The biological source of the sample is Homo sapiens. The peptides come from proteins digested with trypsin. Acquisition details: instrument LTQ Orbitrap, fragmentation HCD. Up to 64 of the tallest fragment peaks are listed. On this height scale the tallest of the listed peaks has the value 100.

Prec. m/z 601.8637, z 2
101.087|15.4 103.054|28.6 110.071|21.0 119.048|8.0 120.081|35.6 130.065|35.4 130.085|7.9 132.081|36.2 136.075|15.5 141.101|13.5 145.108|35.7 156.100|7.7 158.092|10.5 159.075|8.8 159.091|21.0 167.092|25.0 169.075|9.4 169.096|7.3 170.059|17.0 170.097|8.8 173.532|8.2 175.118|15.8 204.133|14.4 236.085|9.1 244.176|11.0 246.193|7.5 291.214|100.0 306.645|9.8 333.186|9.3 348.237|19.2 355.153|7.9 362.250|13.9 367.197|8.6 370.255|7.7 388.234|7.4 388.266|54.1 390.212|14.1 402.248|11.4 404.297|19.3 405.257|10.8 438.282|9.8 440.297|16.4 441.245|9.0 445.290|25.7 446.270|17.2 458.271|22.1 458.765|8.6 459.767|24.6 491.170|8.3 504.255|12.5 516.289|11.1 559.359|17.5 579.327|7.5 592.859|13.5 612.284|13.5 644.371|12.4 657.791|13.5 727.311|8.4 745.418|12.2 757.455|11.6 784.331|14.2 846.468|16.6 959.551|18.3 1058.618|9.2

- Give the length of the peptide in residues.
  Peptide length = 9 residues.

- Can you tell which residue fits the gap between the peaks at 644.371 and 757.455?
  The distance between the peaks is 113.084, which fits the residue mass of leucine or isoleucine (L/I), 113.084.

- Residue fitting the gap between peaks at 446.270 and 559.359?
  The gap equals 113.089 and corresponds to leucine or isoleucine (L/I), which has a residue mass of 113.084.

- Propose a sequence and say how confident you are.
  (itraq4)-VLTE(cam)IIASR
Assignment confidence: probable
Runners-up: n/a

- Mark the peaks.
  y1 175.12, y3 333.19, y4 446.27, y5 559.36, y6 745.42, y7 846.47, y8 959.55, b1 244.18, b4 644.37, b5 757.46, y1-NH3 158.09, b3-H2O 440.30, precursor-H2O++ 592.86, cleaved tag 145.11